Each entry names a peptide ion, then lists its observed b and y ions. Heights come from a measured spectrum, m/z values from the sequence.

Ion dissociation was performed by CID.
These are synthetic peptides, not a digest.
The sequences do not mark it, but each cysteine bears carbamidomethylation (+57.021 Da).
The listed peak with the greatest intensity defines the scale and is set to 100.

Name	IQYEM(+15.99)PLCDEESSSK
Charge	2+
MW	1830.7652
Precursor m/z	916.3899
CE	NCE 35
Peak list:
321.177=1.1 [y3]
391.164=0.1 [y7^2]
405.213=4.5 [b3]
408.209=3.9 [y4]
471.179=0.9 [y8^2]
534.256=4.3 [b4]
537.251=2.5 [y5]
576.248=0.8 [y10^2]
649.766=7.1 [y11^2]
666.294=4.2 [y6]
681.291=14.4 [b5]
714.287=0.9 [y12^2]
778.344=3.0 [b6]
781.321=9.7 [y7]
795.819=33.1 [y13^2]
859.848=4.3 [y14^2]
891.428=6.3 [b7]
941.352=15.2 [y8]
1051.459=4.0 [b8]
1054.436=3.1 [y9]
1151.489=100.0 [y10]
1166.486=2.6 [b9]
1295.528=1.5 [b10]
1298.524=23.0 [y11]
1424.571=3.0 [b11]
1427.567=10.9 [y12]
1511.603=1.0 [b12]
1590.630=20.9 [y13]
1598.635=0.9 [b13]
1685.667=0.8 [b14]
1718.688=0.1 [y14]
$$$$

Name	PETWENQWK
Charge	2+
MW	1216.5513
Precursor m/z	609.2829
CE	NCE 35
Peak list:
227.103=26.3 [b2]
288.150=3.1 [y4^2]
328.150=15.2 [b3]
333.192=10.4 [y2]
461.251=4.2 [y3]
496.235=5.5 [y7^2]
514.230=6.7 [b4]
560.757=5.5 [y8^2]
575.294=27.2 [y4]
643.272=9.8 [b5]
704.336=28.2 [y5]
757.315=3.3 [b6]
885.374=7.1 [b7]
890.416=36.2 [y6]
991.463=100.0 [y7]
1071.453=5.2 [b8]
1120.506=12.1 [y8]
$$$$

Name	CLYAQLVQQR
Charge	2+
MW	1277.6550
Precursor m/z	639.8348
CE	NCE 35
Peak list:
274.122=24.6 [b2]
303.178=27.5 [y2]
322.198=0.5 [y5^2]
386.227=0.7 [y6^2]
431.236=100.0 [y3]
437.185=52.5 [b3]
503.277=7.9 [y8^2]
508.222=55.7 [b4]
530.305=54.2 [y4]
636.281=0.7 [b5]
643.389=0.3 [y5]
749.365=33.1 [b6]
771.447=42.1 [y6]
842.484=51.3 [y7]
848.433=58.7 [b7]
976.492=22.1 [b8]
1005.548=64.3 [y8]
1104.551=12.2 [b9]
$$$$

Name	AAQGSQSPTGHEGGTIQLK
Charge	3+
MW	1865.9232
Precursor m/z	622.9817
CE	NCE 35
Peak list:
251.173=0.1 [y4^2]
260.197=0.3 [y2]
271.140=3.1 [b3]
328.162=1.8 [b4]
330.208=0.1 [y6^2]
388.255=0.4 [y3]
415.194=1.5 [b5]
423.240=2.4 [y8^2]
491.769=0.9 [y9^2]
501.340=0.7 [y4]
511.736=0.5 [b11^2]
520.280=2.6 [y10^2]
543.252=3.1 [b6]
570.804=1.3 [y11^2]
630.284=0.3 [b7]
633.279=0.2 [b14^2]
659.409=0.9 [y6]
662.846=14.4 [y13^2]
683.803=0.2 [b15^2]
716.430=1.8 [y7]
726.876=11.1 [y14^2]
727.337=11.1 [b8]
740.345=0.2 [b16^2]
770.392=12.9 [y15^2]
798.902=100.0 [y16^2]
804.374=0.3 [b17^2]
828.385=0.4 [b9]
845.473=3.6 [y8]
860.916=0.5 [b18^2]
862.932=16.0 [y17^2]
885.406=0.2 [b10]
898.450=0.6 [y18^2]
982.532=0.2 [y9]
1022.465=0.1 [b11]
1039.553=0.3 [y10]
1140.601=0.1 [y11]
1151.508=0.1 [b12]
1237.654=0.1 [y12]
1324.686=0.1 [y13]
$$$$

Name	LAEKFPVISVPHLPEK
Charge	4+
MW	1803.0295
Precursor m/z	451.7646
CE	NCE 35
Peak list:
138.581=0.1 [y2^2]
147.113=1.6 [y1]
185.128=18.0 [b2]
187.108=1.9 [y3^2]
208.455=0.1 [y5^3]
221.637=0.1 [b4^2]
243.650=0.3 [y4^2]
276.155=0.4 [y2]
295.171=1.4 [b5^2]
302.840=0.2 [y8^3]
312.179=2.6 [y5^2]
314.171=2.1 [b3]
340.534=0.5 [y9^3]
373.208=11.0 [y3]
373.557=11.0 [y10^3]
442.266=3.0 [b4]
453.756=1.6 [y8^2]
454.931=2.3 [y12^3]
486.292=7.0 [y4]
493.289=1.5 [b9^2]
510.298=100.0 [y9^2]
510.301=100.0 [b14^3]
553.315=1.8 [b15^3]
559.832=9.1 [y10^2]
589.334=10.8 [b5]
591.350=0.8 [b11^2]
608.358=17.3 [y11^2]
623.351=2.6 [y5]
659.880=4.0 [b12^2]
681.893=14.5 [y12^2]
686.387=4.6 [b6]
716.422=0.8 [b13^2]
720.404=42.1 [y6]
745.940=1.9 [y13^2]
785.456=19.6 [b7]
810.461=0.1 [y14^2]
819.472=2.6 [y7]
845.980=0.1 [y15^2]
898.540=0.7 [b8]
906.504=4.5 [y8]
985.572=0.2 [b9]
1019.588=0.9 [y9]
1084.640=0.1 [b10]
1118.657=0.1 [y10]
1215.710=0.1 [y11]
$$$$